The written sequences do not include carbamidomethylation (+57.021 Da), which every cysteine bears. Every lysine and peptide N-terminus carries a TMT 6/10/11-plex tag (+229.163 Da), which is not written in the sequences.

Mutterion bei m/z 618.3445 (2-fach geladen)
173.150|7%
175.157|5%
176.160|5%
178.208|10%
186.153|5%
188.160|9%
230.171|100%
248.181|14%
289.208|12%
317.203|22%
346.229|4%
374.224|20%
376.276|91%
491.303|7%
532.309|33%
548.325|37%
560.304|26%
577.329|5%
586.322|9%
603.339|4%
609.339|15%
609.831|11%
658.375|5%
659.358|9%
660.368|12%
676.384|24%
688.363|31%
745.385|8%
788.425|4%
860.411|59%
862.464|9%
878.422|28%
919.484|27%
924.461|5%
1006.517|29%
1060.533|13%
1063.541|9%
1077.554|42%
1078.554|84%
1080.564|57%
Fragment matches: 230.171 intact tag; 289.208 a1; 317.203 b1; 346.229 a2; 374.224 b2; 376.276 y1; 491.303 y2; 532.309 a3; 548.325 y3; 560.304 b3; 609.339 p-H2O++; 609.831 p-NH3++; 658.375 y4-H2O; 659.358 y4-NH3; 660.368 a4; 676.384 y4; 688.363 b4; 745.385 b5; 860.411 b6; 862.464 y5; 919.484 y6
Putative peptide: SGWQGDK
ID confidence: confident
PTMs: only the fixed ones
Elemental formula: C49[13C]8H88N12[15N]2O16
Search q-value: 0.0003
Protein: Vitamin K-dependent protein S (PROS1, A0ABI7XN73)
Protein's organism: Felis catus
Neutral mass: 1234.674 Da

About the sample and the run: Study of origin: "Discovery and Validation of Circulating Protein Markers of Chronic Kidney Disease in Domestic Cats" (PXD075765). Taxonomy: Felis catus. Automated serum protein digestion on a liquid handler; nano RP-LC (C18, 50 cm, 180 min) on Orbitrap Fusion Lumos, positive DDA with HCD; cohort 2 used Vanquish Neo and FAIMS Pro (CV -45/-60/-75 V). Protein digestion was performed with trypsin. What were the spectra measured on? Orbitrap Fusion Lumos.